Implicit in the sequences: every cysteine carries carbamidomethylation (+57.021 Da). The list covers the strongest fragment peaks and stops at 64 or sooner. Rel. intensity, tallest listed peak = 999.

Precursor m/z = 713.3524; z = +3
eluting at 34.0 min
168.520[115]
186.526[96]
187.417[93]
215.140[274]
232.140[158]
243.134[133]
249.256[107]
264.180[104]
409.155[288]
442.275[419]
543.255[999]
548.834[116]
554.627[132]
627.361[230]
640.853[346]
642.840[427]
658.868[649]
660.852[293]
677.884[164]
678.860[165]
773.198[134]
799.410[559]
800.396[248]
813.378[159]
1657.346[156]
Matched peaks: 215.140 [a2], 232.140 [y2], 243.134 [b2], 442.275 [y4], 627.361 [y6], 799.410 [y8]
Proposed peptides:
1. ELIGPAMYFGLM[Oxidation]GDGQPIGR, 65%
2. ELIGPAM[Oxidation]YFGLMGDGQPIGR, 25%
The fragments leave the site open.
Measured neutral mass: 2137.035 Da

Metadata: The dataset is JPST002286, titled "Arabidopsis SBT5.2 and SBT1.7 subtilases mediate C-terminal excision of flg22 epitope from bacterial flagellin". Recorded for this sample: organism: Arabidopsis thaliana; strain: Columbia; material: native 2D gel piece of submerged culture medium; genotype: wild type; medium: B5 liquid medium with 1% sucrose; extract: in-gel Lys-C/trypsin digest. enzyme=trypsin. Acquisition details: instrument Q Exactive, fragmentation HCD.